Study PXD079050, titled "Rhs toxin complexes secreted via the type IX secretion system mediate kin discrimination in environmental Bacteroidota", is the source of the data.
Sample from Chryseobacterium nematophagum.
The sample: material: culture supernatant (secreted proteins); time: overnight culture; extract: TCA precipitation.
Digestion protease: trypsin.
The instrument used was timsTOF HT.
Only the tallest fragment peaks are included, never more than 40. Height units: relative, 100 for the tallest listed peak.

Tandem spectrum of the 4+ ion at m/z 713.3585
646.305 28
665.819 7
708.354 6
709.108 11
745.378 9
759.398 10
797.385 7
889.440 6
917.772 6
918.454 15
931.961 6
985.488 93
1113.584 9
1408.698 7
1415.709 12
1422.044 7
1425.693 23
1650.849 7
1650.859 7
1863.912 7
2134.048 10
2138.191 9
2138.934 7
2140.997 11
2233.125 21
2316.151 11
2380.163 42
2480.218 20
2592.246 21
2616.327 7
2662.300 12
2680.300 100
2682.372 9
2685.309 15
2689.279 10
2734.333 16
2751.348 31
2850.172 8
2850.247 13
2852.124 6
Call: VASNVM[Oxidation]VDRPDGGFYLKPEIGYHNR
ID confidence: 0.90
Modified residues: oxidation on M6
Chemical formula: C126H192N36O38S
Calculated monoisotopic mass: 2849.3919 Da
Precursor mass error: +4.6 ppm
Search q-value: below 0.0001
Annotation:
| m/z | ion |
|---|---|
| 2680.300 | y23 |
| 985.488 | y8 |
| 2380.163 | y20 |
| 2751.348 | y24 |
| 646.305 | y5 |
| 2233.125 | y19 |
| 2734.333 | y24-NH3 |
| 2662.300 | y23-H2O |
| 2316.151 | y20-CH4SO |
| 709.108 | precursor-NH3 4+ |
| 2134.048 | y18 |
| 759.398 | y6 |
| 1113.584 | y9 |
| 1650.849 | y14 |
| 917.772 | y24 3+ |
| 931.961 | y16 2+ |